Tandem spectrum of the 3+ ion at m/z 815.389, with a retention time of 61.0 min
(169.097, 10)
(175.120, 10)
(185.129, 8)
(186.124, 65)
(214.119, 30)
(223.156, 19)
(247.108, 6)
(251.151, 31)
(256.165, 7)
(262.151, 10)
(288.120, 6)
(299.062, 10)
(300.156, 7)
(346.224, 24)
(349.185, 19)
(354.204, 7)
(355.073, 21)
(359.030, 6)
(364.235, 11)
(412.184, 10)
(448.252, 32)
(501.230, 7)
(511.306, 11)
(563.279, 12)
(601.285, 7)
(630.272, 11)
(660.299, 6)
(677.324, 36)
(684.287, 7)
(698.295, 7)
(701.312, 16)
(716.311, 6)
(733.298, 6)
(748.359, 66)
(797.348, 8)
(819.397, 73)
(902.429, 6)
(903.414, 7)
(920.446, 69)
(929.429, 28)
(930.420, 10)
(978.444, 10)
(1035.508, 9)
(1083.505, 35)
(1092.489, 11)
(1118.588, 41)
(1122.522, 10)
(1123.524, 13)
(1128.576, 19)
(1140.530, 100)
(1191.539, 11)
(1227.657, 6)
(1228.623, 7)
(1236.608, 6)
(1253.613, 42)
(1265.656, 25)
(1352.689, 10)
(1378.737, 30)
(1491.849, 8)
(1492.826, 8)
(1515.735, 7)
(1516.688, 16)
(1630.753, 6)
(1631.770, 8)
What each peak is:
175.120	y(1)
262.151	y(2)
349.185	y(3)
448.252	y(4)
563.279	y(5)
677.324	y(6)
748.359	y(7)
819.397	y(8)
920.446	y(9)
1083.505	y(10)
1140.530	y(11)
1253.613	y(12)
1352.689	y(13)
1515.735	y(14)
1630.753	y(15)
214.119	b(2)
501.230	b(5)
630.272	b(6)
701.312	b(7)
929.429	b(9)
1092.489	b(10)
1191.539	b(11)
660.299	y(6)-NH3
902.429	y(9)-H2O
903.414	y(9)-NH3
1122.522	y(11)-H2O
412.184	b(4)-H2O
684.287	b(7)-NH3
186.124	a(2)
185.129	internal-AL
288.120	internal-SEA
300.156	internal-ALD
1123.524	y(11)-H2O isotope
1631.770	y(15) isotope
Rank 1: NVSEAEALDYVLGYTAANDVSSR (confident, 99%)
Modified residues: none
Molecular formula: C104H162N28O40
Monoisotopic mass: 2443.1503 Da
Intensity explained: 67%
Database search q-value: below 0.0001
Protein match: Enoyl reductase (ER) domain-containing protein (FUG_LOCUS122043, A0A4E9DVG4)
Position in protein: 141-163
Taxon: Gibberella zeae
Order not fixed by the main ion series: N1-V2, S3-A5

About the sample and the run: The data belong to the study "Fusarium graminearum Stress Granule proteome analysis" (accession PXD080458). Organism: Fusarium graminearum. Conditions of this sample: extract: stress granule-enriched fraction. Protease used: trypsin. The mass spectrometer was Q Exactive.